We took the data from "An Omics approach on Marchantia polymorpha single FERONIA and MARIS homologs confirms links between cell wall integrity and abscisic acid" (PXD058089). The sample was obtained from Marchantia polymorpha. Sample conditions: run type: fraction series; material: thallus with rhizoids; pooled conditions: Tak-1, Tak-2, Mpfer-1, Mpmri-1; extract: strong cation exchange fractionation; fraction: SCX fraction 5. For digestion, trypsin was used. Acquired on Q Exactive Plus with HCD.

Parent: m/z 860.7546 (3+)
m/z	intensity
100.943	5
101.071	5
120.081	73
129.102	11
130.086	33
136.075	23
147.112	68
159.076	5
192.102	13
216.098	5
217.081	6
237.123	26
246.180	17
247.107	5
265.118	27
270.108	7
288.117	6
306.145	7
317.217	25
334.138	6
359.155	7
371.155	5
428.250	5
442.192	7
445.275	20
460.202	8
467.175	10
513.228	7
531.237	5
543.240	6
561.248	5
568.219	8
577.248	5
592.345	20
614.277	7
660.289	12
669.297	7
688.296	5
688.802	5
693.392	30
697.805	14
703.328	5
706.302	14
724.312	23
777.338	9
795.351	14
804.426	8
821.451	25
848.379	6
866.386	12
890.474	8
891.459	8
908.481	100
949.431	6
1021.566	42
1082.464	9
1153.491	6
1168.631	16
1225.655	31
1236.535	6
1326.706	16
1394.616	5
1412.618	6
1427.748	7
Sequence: YTSDTGVAATDATTGFLSQTFQAVK, very strong, 99%
Modified residues: none | Calculated mass: 2579.2391 Da | Intensity explained: 87% | Backbone bonds with an ion: 20 of 24 | From protein: Uncharacterized protein (AXG93_1793s1280, A0A176WJ48) | Precursor neutral mass: 2579.242 Da | Residues the ladder does not order: Y1-T2, S3-D4, G6-V7, T10-D11
Peak annotations: 147.11 y1, 246.18 y2, 317.22 y3, 445.28 y4, 592.35 y5, 693.39 y6, 821.45 y7, 908.48 y8, 1021.57 y9, 1168.63 y10, 1225.66 y11, 1326.71 y12, 1427.75 y13, 265.12 b2, 467.18 b4, 568.22 b5, 724.31 b7, 795.35 b8, 866.39 b9, 1082.46 b11, 1153.49 b12, 1412.62 b15, 129.10 y1-H2O, 130.09 y1-NH3, 428.25 y4-NH3, 804.43 y7-NH3, 890.47 y8-H2O, 891.46 y8-NH3, 247.11 b2-H2O, 334.14 b3-H2O, 706.30 b7-H2O, 777.34 b8-H2O, 848.38 b9-H2O, 949.43 b10-H2O, 1236.54 b13-H2O, 237.12 a2, 159.08 int TG, 216.10 int SQ, 217.08 int DT, 270.11 int ATD-H2O, 288.12 int ATD, 306.15 int TGF, 359.16 int AATD, 101.07 imm(Q), 120.08 imm(F), 136.08 imm(Y)